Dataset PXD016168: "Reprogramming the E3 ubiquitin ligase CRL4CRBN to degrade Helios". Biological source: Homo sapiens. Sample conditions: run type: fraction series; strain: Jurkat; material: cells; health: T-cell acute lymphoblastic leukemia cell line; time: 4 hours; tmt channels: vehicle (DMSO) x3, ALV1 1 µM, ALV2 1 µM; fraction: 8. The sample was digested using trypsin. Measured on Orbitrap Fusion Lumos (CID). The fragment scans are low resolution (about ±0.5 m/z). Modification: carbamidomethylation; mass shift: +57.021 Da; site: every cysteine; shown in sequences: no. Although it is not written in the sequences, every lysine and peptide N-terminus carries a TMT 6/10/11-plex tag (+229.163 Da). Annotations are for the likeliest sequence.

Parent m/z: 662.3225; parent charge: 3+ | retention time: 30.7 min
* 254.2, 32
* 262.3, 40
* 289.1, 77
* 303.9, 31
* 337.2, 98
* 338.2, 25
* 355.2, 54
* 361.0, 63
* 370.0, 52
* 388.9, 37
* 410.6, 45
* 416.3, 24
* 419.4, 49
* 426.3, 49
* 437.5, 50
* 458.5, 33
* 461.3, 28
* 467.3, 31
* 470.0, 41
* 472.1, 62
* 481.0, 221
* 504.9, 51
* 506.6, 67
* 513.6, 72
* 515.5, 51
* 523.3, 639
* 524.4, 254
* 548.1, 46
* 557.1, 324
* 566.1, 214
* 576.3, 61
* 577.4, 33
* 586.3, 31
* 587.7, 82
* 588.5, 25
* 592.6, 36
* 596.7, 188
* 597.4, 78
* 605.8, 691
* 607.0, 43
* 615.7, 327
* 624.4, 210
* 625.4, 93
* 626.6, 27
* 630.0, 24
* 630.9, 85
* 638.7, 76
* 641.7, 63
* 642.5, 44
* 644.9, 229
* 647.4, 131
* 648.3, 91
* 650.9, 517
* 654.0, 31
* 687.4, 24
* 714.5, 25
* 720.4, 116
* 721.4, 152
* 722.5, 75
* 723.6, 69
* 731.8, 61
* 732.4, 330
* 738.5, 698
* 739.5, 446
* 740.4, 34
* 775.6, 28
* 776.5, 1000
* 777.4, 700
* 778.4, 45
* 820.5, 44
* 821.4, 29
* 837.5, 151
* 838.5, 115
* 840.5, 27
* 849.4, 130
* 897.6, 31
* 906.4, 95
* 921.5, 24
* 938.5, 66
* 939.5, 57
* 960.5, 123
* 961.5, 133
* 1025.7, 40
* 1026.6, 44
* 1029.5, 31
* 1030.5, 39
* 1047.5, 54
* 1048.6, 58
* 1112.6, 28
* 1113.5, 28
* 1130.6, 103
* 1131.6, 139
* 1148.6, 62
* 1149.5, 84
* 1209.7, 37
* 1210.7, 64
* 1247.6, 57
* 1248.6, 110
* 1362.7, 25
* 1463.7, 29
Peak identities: 289.1 = y2, 416.3 = b1, 419.4 = y7++, 426.3 = y3, 481.0 = b6++, 523.3 = y4, 557.1 = y10++, 566.1 = b8-H2O++, 576.3 = b2, 605.8 = y11++, 615.7 = b9-H2O++, 624.4 = y5, 625.4 = y5 isotope, 647.4 = b3, 720.4 = y6-H2O, 721.4 = y6-NH3, 722.5 = y6-NH3 isotope, 738.5 = y6, 776.5 = b4, 837.5 = y7, 849.4 = b13++, 906.4 = b14++, 921.5 = y8-NH3, 938.5 = y8, 960.5 = b6, 1025.7 = y9, 1029.5 = b7-H2O, 1047.5 = b7, 1112.6 = y10, 1130.6 = b8-H2O, 1148.6 = b8, 1209.7 = y11, 1247.6 = b9
Top hit: WCAEPSSTVNTPHNR
ID confidence: very strong, 99%
Modifications: only the fixed ones; Formula: C81[13C]4H130N25[15N]O27S; Monoisotopic mass: 1983.9424 Da; Precursor mass error: +1.6 ppm; Backbone bonds with an ion: 14 of 14; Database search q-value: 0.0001; Protein: Zinc finger and BTB domain-containing protein 1 (ZBTB1, Q9Y2K1); Observed mass: 1983.946 Da